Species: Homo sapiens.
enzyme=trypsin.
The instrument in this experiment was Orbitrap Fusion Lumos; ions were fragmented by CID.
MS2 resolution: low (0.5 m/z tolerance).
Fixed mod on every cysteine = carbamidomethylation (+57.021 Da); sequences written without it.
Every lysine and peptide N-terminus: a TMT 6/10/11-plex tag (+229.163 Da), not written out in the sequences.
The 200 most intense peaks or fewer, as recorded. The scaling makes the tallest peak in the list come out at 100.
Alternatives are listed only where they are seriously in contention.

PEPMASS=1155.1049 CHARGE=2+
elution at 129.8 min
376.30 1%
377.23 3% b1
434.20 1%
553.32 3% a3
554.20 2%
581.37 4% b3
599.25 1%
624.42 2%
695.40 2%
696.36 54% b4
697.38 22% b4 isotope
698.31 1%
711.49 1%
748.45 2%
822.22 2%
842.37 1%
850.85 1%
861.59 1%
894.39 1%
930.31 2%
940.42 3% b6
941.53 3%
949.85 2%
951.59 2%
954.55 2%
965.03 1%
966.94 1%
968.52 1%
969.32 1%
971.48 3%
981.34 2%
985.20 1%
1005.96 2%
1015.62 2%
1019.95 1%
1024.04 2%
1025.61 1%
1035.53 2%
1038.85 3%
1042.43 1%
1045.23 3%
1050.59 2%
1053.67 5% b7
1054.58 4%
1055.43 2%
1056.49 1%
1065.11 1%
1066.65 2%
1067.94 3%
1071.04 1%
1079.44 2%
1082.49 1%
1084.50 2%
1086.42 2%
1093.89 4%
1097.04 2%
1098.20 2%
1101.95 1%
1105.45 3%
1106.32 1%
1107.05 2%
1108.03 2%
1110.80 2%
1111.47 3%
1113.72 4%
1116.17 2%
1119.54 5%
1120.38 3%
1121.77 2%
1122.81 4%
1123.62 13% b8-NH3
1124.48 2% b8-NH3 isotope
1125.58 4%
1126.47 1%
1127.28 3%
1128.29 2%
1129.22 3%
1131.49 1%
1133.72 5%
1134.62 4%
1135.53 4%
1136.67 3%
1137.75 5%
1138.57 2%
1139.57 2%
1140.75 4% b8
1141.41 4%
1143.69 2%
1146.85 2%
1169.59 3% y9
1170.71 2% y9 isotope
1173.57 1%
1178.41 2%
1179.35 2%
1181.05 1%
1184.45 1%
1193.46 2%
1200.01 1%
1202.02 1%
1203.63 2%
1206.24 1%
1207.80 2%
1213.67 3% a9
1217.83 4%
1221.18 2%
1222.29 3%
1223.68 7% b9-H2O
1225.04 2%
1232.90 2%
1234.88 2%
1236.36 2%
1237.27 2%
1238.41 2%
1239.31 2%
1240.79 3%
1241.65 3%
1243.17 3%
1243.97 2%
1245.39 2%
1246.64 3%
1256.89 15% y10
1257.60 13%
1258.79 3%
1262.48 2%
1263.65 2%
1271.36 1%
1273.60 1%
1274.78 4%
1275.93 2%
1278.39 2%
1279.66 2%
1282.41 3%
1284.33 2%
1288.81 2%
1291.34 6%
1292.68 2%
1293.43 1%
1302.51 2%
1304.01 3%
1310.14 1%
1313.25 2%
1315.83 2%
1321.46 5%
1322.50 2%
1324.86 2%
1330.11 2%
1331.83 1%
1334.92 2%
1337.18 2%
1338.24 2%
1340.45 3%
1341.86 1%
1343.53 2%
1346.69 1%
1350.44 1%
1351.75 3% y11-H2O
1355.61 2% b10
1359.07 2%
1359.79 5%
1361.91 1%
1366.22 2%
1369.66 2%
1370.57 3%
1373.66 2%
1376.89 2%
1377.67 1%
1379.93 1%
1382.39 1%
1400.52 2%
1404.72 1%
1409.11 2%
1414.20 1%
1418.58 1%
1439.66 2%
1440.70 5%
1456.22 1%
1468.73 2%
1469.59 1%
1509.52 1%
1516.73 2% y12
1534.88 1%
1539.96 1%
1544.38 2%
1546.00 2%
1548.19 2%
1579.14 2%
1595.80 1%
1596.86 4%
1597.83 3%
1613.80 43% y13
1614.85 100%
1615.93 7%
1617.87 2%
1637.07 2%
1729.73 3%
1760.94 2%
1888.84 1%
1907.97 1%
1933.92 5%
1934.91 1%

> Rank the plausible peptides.
FGFDPFISTNIQYFLDR 99%

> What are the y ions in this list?
y9, y10, y12 and y13.

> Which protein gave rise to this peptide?
[Pyruvate dehydrogenase (acetyl-transferring)] kinase isozyme 3, mitochondrial (PDK3, Q15120), residues 137 to 153.

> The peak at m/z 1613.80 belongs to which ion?
The peak at m/z 1613.80 is the ion y13, which here means the last 13 residues (PFISTNIQYFLDR), charge 1+.

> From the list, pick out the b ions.
b1, b3, b4, b6, b7, b8 and b10.